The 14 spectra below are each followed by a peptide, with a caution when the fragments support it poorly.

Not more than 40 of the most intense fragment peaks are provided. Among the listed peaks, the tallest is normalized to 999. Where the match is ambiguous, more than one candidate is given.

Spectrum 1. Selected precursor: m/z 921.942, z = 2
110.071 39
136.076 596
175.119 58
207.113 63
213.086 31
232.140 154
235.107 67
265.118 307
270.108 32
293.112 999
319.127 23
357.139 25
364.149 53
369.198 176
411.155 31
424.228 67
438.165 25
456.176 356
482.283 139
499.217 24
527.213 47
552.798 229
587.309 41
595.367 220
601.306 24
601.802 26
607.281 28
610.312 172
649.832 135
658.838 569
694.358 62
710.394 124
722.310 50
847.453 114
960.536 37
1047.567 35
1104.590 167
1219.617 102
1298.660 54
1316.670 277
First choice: YEFANNGSLHDILHGR
P(correct): 98%
Calculated mass: 1841.8809 Da
Observed mass: 1841.869 Da
Marked peaks:
110.071 39 immonium H
136.076 596 immonium Y
175.119 58 y1
207.113 63 ?
213.086 31 ?
232.140 154 y2
235.107 67 ?
265.118 307 a2
270.108 32 ?
293.112 999 b2
319.127 23 ?
357.139 25 ?
364.149 53 ?
369.198 176 y3
411.155 31 ?
424.228 67 ?
438.165 25 ?
456.176 356 ?
482.283 139 y4
499.217 24 ?
527.213 47 ?
552.798 229 y10++
587.309 41 ?
595.367 220 y5
601.306 24 y11-NH3++
601.802 26 ?
607.281 28 ?
610.312 172 ?
649.832 135 ?
658.838 569 ?
694.358 62 ?
710.394 124 y6
722.310 50 ?
847.453 114 y7
960.536 37 y8
1047.567 35 y9
1104.590 167 y10
1219.617 102 ?
1298.660 54 ?
1316.670 277 ?

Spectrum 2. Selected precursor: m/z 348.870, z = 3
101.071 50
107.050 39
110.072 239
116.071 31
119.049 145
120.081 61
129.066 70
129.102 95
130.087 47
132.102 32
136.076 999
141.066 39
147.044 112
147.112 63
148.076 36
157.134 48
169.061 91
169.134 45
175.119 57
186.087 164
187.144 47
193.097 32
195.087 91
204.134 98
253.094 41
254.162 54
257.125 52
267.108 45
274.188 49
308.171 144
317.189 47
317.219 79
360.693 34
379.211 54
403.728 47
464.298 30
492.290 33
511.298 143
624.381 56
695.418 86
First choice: unidentified
Observed mass: 1043.588 Da

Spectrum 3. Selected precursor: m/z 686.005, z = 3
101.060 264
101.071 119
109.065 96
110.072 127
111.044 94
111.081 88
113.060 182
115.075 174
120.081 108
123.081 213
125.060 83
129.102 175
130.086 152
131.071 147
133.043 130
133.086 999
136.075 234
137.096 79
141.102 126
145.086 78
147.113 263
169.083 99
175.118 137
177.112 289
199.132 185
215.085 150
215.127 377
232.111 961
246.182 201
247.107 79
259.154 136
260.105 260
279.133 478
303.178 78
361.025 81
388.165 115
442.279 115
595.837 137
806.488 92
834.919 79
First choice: C(cam)VQYEADFRPNMSIVVK
P(correct): 90%
Calculated mass: 2054.9918 Da
Observed mass: 2054.993 Da
Marked peaks:
101.060 264 ?
101.071 119 immonium Q
109.065 96 ?
110.072 127 ?
111.044 94 ?
111.081 88 ?
113.060 182 ?
115.075 174 ?
120.081 108 immonium F
123.081 213 ?
125.060 83 ?
129.102 175 y1-H2O
130.086 152 y1-NH3
131.071 147 ?
133.043 130 a1
133.086 999 ?
136.075 234 immonium Y
137.096 79 ?
141.102 126 ?
145.086 78 ?
147.113 263 y1
169.083 99 ?
175.118 137 ?
177.112 289 ?
199.132 185 ?
215.085 150 ?
215.127 377 ?
232.111 961 a2
246.182 201 y2
247.107 79 ?
259.154 136 ?
260.105 260 b2
279.133 478 ?
303.178 78 ?
361.025 81 ?
388.165 115 b3
442.279 115 ?
595.837 137 y10++
806.488 92 ?
834.919 79 y14++

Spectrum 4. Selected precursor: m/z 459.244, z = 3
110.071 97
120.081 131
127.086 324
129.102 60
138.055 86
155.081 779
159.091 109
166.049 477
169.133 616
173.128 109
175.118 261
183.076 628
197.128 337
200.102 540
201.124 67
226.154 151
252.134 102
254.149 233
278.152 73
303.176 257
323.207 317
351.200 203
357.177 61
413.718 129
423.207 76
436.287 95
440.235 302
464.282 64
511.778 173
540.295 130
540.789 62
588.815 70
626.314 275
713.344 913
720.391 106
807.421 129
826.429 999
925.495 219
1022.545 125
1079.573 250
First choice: AQPGPVLSWHQR
P(correct): 99%
Calculated mass: 1374.7157 Da
Source protein: Receptor-like cytoplasmic kinase 1 (CARK1, Q9LUT0)
Position in protein: 162-173
Observed mass: 1374.710 Da
Marked peaks:
110.071 97 immonium H
120.081 131 ?
127.086 324 int PG-CO
129.102 60 ?
138.055 86 ?
155.081 779 int PG
159.091 109 immonium W
166.049 477 ?
169.133 616 int PV-CO
173.128 109 int LS-CO
175.118 261 y1
183.076 628 b2-NH3
197.128 337 int PV
200.102 540 b2
201.124 67 int LS
226.154 151 ?
252.134 102 int PGP
254.149 233 int GPV
278.152 73 ?
303.176 257 y2
323.207 317 ?
351.200 203 int PGPV
357.177 61 y5++
413.718 129 y6++
423.207 76 y3-NH3
436.287 95 ?
440.235 302 y3
464.282 64 int PGPVL
511.778 173 y8++
540.295 130 y9++
540.789 62 ?
588.815 70 y10++
626.314 275 y4
713.344 913 y5
720.391 106 ?
807.421 129 ?
826.429 999 y6
925.495 219 y7
1022.545 125 y8
1079.573 250 y9

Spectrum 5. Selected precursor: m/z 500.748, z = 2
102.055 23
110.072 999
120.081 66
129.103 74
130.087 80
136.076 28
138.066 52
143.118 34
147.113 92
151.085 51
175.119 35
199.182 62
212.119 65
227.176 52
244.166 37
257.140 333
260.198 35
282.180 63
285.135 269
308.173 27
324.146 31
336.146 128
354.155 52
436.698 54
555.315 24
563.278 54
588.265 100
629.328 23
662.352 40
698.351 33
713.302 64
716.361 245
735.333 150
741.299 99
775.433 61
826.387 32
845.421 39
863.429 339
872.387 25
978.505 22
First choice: HFSFAEIK with a sodium ion in place of a proton (+21.982 Da) (unlocalised)
P(correct): 90%
Observed mass: 999.481 Da
Marked peaks:
102.055 23 ?
110.072 999 immonium H
120.081 66 immonium F
129.103 74 y1-H2O
130.087 80 y1-NH3
136.076 28 ?
138.066 52 ?
143.118 34 ?
147.113 92 y1
151.085 51 ?
175.119 35 ?
199.182 62 ?
212.119 65 ?
227.176 52 ?
244.166 37 ?
257.140 333 a2
260.198 35 y2
282.180 63 ?
285.135 269 b2
308.173 27 ?
324.146 31 ?
336.146 128 ?
354.155 52 b3-H2O
436.698 54 ?
555.315 24 ?
563.278 54 ?
588.265 100 ?
629.328 23 y5
662.352 40 ?
698.351 33 y6-H2O
713.302 64 a6
716.361 245 y6
735.333 150 ?
741.299 99 b6
775.433 61 ?
826.387 32 ?
845.421 39 y7-H2O
863.429 339 y7
872.387 25 ?
978.505 22 ?

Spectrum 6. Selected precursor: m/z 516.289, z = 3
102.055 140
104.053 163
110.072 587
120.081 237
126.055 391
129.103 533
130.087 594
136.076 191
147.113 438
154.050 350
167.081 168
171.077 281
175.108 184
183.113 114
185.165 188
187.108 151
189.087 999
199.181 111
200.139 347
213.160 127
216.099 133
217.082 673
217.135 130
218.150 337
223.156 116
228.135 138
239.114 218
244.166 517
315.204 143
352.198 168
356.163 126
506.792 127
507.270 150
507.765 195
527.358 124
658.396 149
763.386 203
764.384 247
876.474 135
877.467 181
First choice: TTNILLDEKW(ox)VAK
P(correct): 35%
Other contenders: SVARPRQM(ox)AMALAK isolated at M+1 - 15%
Observed mass: 1545.845 Da
Marked peaks, taking the likeliest candidate:
102.055 140 immonium E
104.053 163 ?
110.072 587 ?
120.081 237 ?
126.055 391 ?
129.103 533 y1-H2O
130.087 594 y1-NH3
136.076 191 ?
147.113 438 y1
154.050 350 ?
167.081 168 ?
171.077 281 ?
175.108 184 a2
183.113 114 ?
185.165 188 ?
187.108 151 ?
189.087 999 ?
199.181 111 ?
200.139 347 y2-H2O
213.160 127 ?
216.099 133 ?
217.082 673 ?
217.135 130 ?
218.150 337 y2
223.156 116 ?
228.135 138 ?
239.114 218 ?
244.166 517 ?
315.204 143 ?
352.198 168 ?
356.163 126 ?
506.792 127 ?
507.270 150 ?
507.765 195 ?
527.358 124 ?
658.396 149 ?
763.386 203 ?
764.384 247 ?
876.474 135 ?
877.467 181 ?

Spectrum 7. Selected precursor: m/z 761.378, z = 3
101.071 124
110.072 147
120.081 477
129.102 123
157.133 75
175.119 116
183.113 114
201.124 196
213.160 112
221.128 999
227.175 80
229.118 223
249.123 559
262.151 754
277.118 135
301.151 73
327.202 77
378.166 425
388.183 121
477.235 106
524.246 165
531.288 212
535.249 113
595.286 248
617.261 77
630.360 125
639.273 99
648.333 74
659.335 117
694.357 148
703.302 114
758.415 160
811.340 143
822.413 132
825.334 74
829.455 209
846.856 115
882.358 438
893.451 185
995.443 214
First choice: LDSSKQPDQEFLAQVSM(ox)VSR isolated at M+1
P(correct): 90%
Calculated mass: 2280.1056 Da
Observed mass: 2281.112 Da (M+1 peak)
Marked peaks:
101.071 124 immonium Q
110.072 147 ?
120.081 477 immonium F
129.102 123 ?
157.133 75 ?
175.119 116 y1
183.113 114 ?
201.124 196 a2
213.160 112 ?
221.128 999 ?
227.175 80 ?
229.118 223 b2
249.123 559 ?
262.151 754 y2
277.118 135 ?
301.151 73 ?
327.202 77 ?
378.166 425 ?
388.183 121 ?
477.235 106 ?
524.246 165 ?
531.288 212 y5-CH4SO
535.249 113 ?
595.286 248 y5
617.261 77 ?
630.360 125 y6-CH4SO
639.273 99 ?
648.333 74 ?
659.335 117 b6
694.357 148 y6
703.302 114 ?
758.415 160 y7-CH4SO
811.340 143 ?
822.413 132 y7
825.334 74 ?
829.455 209 y8-CH4SO
846.856 115 ?
882.358 438 ?
893.451 185 y8
995.443 214 ?

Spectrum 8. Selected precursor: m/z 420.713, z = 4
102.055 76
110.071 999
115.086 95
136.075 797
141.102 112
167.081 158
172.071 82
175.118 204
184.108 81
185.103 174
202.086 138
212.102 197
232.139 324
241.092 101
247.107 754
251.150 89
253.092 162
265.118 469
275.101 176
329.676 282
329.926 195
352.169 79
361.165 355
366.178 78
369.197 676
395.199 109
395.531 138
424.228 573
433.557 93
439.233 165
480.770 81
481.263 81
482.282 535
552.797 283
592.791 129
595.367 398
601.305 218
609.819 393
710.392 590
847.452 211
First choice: EFANNGSLHDILHGR
P(correct): 99%
Calculated mass: 1678.8176 Da
Observed mass: 1678.823 Da
Marked peaks:
102.055 76 a1
110.071 999 immonium H
115.086 95 ?
136.075 797 ?
141.102 112 ?
167.081 158 ?
172.071 82 int NG
175.118 204 y1
184.108 81 ?
185.103 174 y3++
202.086 138 ?
212.102 197 ?
232.139 324 y2
241.092 101 ?
247.107 754 ?
251.150 89 int LH
253.092 162 int HD
265.118 469 ?
275.101 176 ?
329.676 282 ?
329.926 195 ?
352.169 79 y3-NH3
361.165 355 ?
366.178 78 int LHD
369.197 676 y3
395.199 109 int GSLH
395.531 138 ?
424.228 573 y7++
433.557 93 ?
439.233 165 ?
480.770 81 y8++
481.263 81 ?
482.282 535 y4
552.797 283 y10++
592.791 129 ?
595.367 398 y5
601.305 218 y11-NH3++
609.819 393 y11++
710.392 590 y6
847.452 211 y7

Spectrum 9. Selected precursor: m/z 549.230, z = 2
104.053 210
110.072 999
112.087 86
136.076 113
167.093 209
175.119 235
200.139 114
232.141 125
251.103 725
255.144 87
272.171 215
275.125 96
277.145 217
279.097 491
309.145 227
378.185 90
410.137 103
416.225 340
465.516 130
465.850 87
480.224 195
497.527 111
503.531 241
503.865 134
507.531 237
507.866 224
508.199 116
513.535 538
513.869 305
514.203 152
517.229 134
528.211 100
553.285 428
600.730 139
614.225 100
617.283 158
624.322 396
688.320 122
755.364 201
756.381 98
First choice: DYMAHGTM(ox)R
P(correct): 99%
Calculated mass: 1096.4430 Da
Observed mass: 1096.445 Da
Marked peaks:
104.053 210 immonium M
110.072 999 immonium H
112.087 86 immonium R-NH3
136.076 113 immonium Y
167.093 209 ?
175.119 235 y1
200.139 114 ?
232.141 125 ?
251.103 725 a2
255.144 87 ?
272.171 215 ?
275.125 96 ?
277.145 217 y5-CH4SO++
279.097 491 b2
309.145 227 y5++
378.185 90 ?
410.137 103 b3
416.225 340 y4-CH4SO
465.516 130 ?
465.850 87 ?
480.224 195 y4
497.527 111 ?
503.531 241 ?
503.865 134 ?
507.531 237 ?
507.866 224 ?
508.199 116 ?
513.535 538 ?
513.869 305 ?
514.203 152 ?
517.229 134 p-CH4SO++
528.211 100 ?
553.285 428 y5-CH4SO
600.730 139 ?
614.225 100 ?
617.283 158 y5
624.322 396 y6-CH4SO
688.320 122 y6
755.364 201 y7-CH4SO
756.381 98 ?

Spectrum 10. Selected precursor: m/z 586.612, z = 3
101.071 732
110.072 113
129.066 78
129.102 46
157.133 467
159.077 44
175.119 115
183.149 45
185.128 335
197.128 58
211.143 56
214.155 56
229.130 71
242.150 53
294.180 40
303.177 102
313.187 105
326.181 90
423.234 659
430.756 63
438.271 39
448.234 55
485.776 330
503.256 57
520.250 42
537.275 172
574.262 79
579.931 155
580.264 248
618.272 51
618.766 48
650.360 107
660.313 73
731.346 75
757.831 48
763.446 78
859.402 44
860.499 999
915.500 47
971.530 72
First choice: IADFDLSHQAPDMAAR
P(correct): 40%
Observed mass: 1756.814 Da
Marked peaks:
101.071 732 immonium Q
110.072 113 immonium H
129.066 78 ?
129.102 46 ?
157.133 467 a2
159.077 44 ?
175.119 115 y1
183.149 45 ?
185.128 335 b2
197.128 58 ?
211.143 56 ?
214.155 56 ?
229.130 71 y2-NH3
242.150 53 ?
294.180 40 ?
303.177 102 ?
313.187 105 ?
326.181 90 ?
423.234 659 ?
430.756 63 ?
438.271 39 ?
448.234 55 y4
485.776 330 ?
503.256 57 ?
520.250 42 ?
537.275 172 ?
574.262 79 ?
579.931 155 ?
580.264 248 ?
618.272 51 ?
618.766 48 ?
650.360 107 ?
660.313 73 y6
731.346 75 y7
757.831 48 ?
763.446 78 ?
859.402 44 y8
860.499 999 ?
915.500 47 ?
971.530 72 ?

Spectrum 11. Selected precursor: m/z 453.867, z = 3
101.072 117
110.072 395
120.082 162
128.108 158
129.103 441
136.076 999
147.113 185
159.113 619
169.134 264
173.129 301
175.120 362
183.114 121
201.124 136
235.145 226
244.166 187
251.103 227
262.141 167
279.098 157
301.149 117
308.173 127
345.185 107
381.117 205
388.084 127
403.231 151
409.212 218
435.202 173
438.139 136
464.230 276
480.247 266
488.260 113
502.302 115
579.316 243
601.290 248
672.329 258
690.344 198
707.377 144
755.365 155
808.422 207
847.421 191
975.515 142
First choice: VYDYM(ox)AHGTMR
P(correct): 75%
Observed mass: 1358.579 Da
Marked peaks:
101.072 117 ?
110.072 395 immonium H
120.082 162 ?
128.108 158 ?
129.103 441 ?
136.076 999 immonium Y
147.113 185 ?
159.113 619 ?
169.134 264 ?
173.129 301 ?
175.120 362 y1
183.114 121 ?
201.124 136 ?
235.145 226 a2
244.166 187 ?
251.103 227 ?
262.141 167 ?
279.098 157 ?
301.149 117 y5++
308.173 127 ?
345.185 107 ?
381.117 205 ?
388.084 127 ?
403.231 151 ?
409.212 218 ?
435.202 173 ?
438.139 136 ?
464.230 276 y4
480.247 266 ?
488.260 113 ?
502.302 115 ?
579.316 243 ?
601.290 248 y5
672.329 258 y6
690.344 198 ?
707.377 144 ?
755.365 155 y7-CH4SO
808.422 207 ?
847.421 191 ?
975.515 142 ?

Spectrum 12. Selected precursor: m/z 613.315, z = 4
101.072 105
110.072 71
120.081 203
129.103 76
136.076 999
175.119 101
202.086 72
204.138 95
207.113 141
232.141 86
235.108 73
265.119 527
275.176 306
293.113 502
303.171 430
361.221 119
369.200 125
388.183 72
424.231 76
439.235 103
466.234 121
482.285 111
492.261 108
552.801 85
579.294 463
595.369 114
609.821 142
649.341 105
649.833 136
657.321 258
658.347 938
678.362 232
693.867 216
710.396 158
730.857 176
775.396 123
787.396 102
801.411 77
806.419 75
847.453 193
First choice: KLDSSK(cam)QPDQEFLAQVSMVSR
P(correct): 20%
Other contenders: K(cam)LDSSKQPDQEFLAQVSMVSR - 5%
Observed mass: 2449.231 Da
Marked peaks, taking the likeliest candidate:
101.072 105 immonium Q
110.072 71 ?
120.081 203 immonium F
129.103 76 ?
136.076 999 ?
175.119 101 y1
202.086 72 ?
204.138 95 ?
207.113 141 ?
232.141 86 ?
235.108 73 ?
265.119 527 ?
275.176 306 ?
293.113 502 ?
303.171 430 ?
361.221 119 y3
369.200 125 ?
388.183 72 ?
424.231 76 ?
439.235 103 y8++
466.234 121 ?
482.285 111 ?
492.261 108 y4
552.801 85 ?
579.294 463 y5
595.369 114 ?
609.821 142 ?
649.341 105 ?
649.833 136 ?
657.321 258 b11++
658.347 938 ?
678.362 232 y6
693.867 216 ?
710.396 158 ?
730.857 176 b12++
775.396 123 ?
787.396 102 b13++
801.411 77 ?
806.419 75 y7
847.453 193 ?

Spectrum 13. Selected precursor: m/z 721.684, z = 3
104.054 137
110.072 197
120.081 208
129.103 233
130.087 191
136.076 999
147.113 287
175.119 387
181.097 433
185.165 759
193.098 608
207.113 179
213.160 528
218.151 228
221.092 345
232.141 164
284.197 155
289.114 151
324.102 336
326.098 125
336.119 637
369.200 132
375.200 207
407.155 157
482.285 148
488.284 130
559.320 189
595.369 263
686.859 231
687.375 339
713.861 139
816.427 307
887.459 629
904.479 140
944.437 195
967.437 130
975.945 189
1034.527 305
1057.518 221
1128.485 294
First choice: VLAYEYAPNGSLHDILHGR with a potassium ion in place of a proton (+37.956 Da) (unlocalised)
P(correct): 40%
Observed mass: 2162.030 Da
Marked peaks:
104.054 137 ?
110.072 197 immonium H
120.081 208 ?
129.103 233 ?
130.087 191 ?
136.076 999 immonium Y
147.113 287 ?
175.119 387 y1
181.097 433 ?
185.165 759 a2
193.098 608 ?
207.113 179 ?
213.160 528 b2
218.151 228 ?
221.092 345 ?
232.141 164 y2
284.197 155 b3
289.114 151 ?
324.102 336 ?
326.098 125 ?
336.119 637 ?
369.200 132 y3
375.200 207 ?
407.155 157 ?
482.285 148 y4
488.284 130 ?
559.320 189 ?
595.369 263 y5
686.859 231 ?
687.375 339 ?
713.861 139 ?
816.427 307 ?
887.459 629 ?
904.479 140 ?
944.437 195 ?
967.437 130 y17-NH3++
975.945 189 y17++
1034.527 305 ?
1057.518 221 ?
1128.485 294 ?

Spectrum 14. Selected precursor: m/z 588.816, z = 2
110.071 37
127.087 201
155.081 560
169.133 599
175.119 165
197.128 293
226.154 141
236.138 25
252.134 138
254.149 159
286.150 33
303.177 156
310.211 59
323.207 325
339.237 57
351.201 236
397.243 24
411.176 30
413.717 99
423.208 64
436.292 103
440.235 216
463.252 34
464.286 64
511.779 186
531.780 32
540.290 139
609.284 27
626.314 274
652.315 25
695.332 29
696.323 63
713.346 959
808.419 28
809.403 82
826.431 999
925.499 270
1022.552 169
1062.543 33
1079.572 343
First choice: PGPVLSWHQR
P(correct): 99%
Calculated mass: 1175.6200 Da
Source protein: Receptor-like cytoplasmic kinase 1 (CARK1, Q9LUT0)
Position in protein: 164-173
Observed mass: 1175.617 Da
Marked peaks:
110.071 37 immonium H
127.087 201 a2
155.081 560 b2
169.133 599 int PV-CO
175.119 165 y1
197.128 293 int PV
226.154 141 ?
236.138 25 ?
252.134 138 b3
254.149 159 int GPV
286.150 33 y2-NH3
303.177 156 y2
310.211 59 int PVL
323.207 325 a4
339.237 57 ?
351.201 236 b4
397.243 24 int PVLS
411.176 30 int SWH
413.717 99 y6++
423.208 64 y3-NH3
436.292 103 a5
440.235 216 y3
463.252 34 y7++
464.286 64 b5
511.779 186 y8++
531.780 32 y9-NH3++
540.290 139 y9++
609.284 27 y4-NH3
626.314 274 y4
652.315 25 ?
695.332 29 y5-H2O
696.323 63 y5-NH3
713.346 959 y5
808.419 28 y6-H2O
809.403 82 y6-NH3
826.431 999 y6
925.499 270 y7
1022.552 169 y8
1062.543 33 y9-NH3
1079.572 343 y9

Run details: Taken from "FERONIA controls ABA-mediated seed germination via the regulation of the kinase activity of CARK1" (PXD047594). Sample from Arabidopsis thaliana. Recorded for this sample: material: immunoprecipitated protein; extract: immunoprecipitation, tryptic digest. Proteolysis: trypsin. Spectra were acquired by HCD fragmentation; the instrument was Q Exactive HF.